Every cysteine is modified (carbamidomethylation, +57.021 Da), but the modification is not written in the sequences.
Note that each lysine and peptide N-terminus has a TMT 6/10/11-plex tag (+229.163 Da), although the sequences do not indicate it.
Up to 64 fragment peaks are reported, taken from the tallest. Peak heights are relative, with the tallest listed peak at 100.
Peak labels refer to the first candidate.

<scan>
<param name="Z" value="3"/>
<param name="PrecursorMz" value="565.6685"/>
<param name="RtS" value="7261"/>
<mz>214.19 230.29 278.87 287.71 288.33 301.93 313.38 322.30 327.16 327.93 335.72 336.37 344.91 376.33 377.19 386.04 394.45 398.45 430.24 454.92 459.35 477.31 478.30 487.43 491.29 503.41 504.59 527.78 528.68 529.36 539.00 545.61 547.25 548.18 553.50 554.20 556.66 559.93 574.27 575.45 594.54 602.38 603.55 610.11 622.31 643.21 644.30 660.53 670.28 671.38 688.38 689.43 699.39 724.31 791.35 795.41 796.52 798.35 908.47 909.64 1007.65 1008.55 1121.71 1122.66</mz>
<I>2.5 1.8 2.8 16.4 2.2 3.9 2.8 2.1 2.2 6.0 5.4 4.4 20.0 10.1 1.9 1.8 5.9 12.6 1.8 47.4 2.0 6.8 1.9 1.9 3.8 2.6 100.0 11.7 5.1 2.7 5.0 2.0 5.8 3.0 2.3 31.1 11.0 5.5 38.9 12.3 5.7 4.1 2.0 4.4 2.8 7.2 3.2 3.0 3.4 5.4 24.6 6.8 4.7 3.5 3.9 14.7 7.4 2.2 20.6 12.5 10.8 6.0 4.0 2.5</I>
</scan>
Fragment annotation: 376.33 y1 +K | 477.31 y2 +T | 574.27 y3 +P | 287.71 y3^2 | 688.38 y4 +N | 344.91 y4^2 | 394.45 y5^2 +V | 430.24 b2 +SI | 724.31 b4 +MY | 795.41 b5 +A | 398.45 b5^2 | 908.47 b6 +L | 454.92 b6^2 | 1007.65 b7 +V | 504.59 b7^2 | 1121.71 b8 +N | 660.53 b10^2 +PT | 671.38 y4-17 | 377.19 y1 M+1 | 478.30 y2 M+1 | 575.45 y3 M+1 | 689.43 y4 M+1 | 796.52 b5 M+1 | 909.64 b6 M+1 | 1008.55 b7 M+1 | 1122.66 b8 M+1
Call: SIMYALVNPTK
Certainty: confident, 99%
Calculated mass: 1693.9843 Da
Error: -0.3 ppm
Matched intensity: 69%
Bond coverage: 8 of 10
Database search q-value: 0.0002
From protein: dynamin GTPase (PAPYR_3413, A0ABQ8UNK2)
Residues: 767-777
Taxon: Paratrimastix pyriformis
Order not shown by the fragments: S1-I2, M3-Y4

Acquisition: The sample was sourced from Paratrimastix pyriformis. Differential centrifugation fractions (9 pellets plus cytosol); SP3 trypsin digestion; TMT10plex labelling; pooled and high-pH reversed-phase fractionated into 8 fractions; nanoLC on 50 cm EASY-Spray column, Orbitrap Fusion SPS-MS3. The sample: material: cells; tmt channels: differential centrifugation subcellular fractions (LOPIT). Proteolysis: trypsin. Recorded with CID fragmentation (instrument: Orbitrap Fusion). Fragment m/z values are accurate only to about 0.5.